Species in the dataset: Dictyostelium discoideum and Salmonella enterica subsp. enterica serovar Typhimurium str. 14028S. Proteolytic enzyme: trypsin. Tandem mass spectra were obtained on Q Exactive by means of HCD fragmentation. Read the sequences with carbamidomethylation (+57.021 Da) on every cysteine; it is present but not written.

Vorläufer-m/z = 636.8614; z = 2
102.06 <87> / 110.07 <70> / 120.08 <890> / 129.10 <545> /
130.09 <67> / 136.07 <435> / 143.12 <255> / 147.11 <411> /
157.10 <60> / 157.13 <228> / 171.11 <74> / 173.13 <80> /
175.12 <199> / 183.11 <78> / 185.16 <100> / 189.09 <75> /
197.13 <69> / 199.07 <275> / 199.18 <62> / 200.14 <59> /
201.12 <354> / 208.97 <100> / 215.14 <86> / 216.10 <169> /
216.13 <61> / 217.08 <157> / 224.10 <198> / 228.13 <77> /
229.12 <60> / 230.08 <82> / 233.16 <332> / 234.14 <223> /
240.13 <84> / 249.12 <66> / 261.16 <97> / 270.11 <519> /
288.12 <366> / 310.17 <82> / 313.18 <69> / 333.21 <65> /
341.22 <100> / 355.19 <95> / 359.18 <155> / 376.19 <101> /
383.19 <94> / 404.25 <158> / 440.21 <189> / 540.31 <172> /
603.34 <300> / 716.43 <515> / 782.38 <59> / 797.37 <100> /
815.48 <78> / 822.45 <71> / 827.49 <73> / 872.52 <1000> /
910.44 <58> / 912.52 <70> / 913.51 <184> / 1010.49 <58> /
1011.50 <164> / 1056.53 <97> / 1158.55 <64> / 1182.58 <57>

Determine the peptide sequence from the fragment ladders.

The precursor has m/z 636.8614 and charge 2+, which gives a neutral mass of 1271.708 Da.

In the y series, reading runs from the C-terminus and begins at water plus a proton (19.018):
y1 147.11: +128.09 = K
y2 234.14: +87.03 = S
y3 333.21: +99.07 = V
y4 404.25: +71.04 = A
y6 603.34: +199.09 = a gap, perhaps A + Q
y7 716.43: +113.09 = L/I
y8 815.48: +99.05 = V
y9 872.52: +57.04 = G
From the last y ion to the whole peptide (MH+): 400.20 = an unassigned stretch

With a proton (1.007) as the starting point, the b ladder from the N-terminus reads:
b2 217.08: +216.07 = a gap, perhaps D + T, or E + S
b3 288.12: +71.04 = A

Joining the ladders at b 288.12 and y 872.52: 113.08 = L/I

Putting the steps together: <216.07>ALGVL<199.09>AVSK. This is not a full sequence. L = Leu or Ile.

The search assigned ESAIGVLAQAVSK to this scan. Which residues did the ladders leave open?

216.07: ES, 216.075 by calculation
199.09: AQ, 199.096 by calculation
Total: 1271.709 Da calculated, 1271.708 Da from the precursor.

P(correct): 99%
Peak annotations:
102.06 a1
129.10 y1-18
130.09 y1-17
143.12 int IG-28
147.11 y1
157.10 int GV
171.11 int IG
189.09 a2
199.07 b2-18
216.13 y2-18
217.08 b2
234.14 y2
270.11 b3-18
288.12 b3
313.18 int LAQ
333.21 y3
341.22 int AIGV
383.19 b4-18
404.25 y4
440.21 b5-18
603.34 y6
716.43 y7
815.48 y8
872.52 y9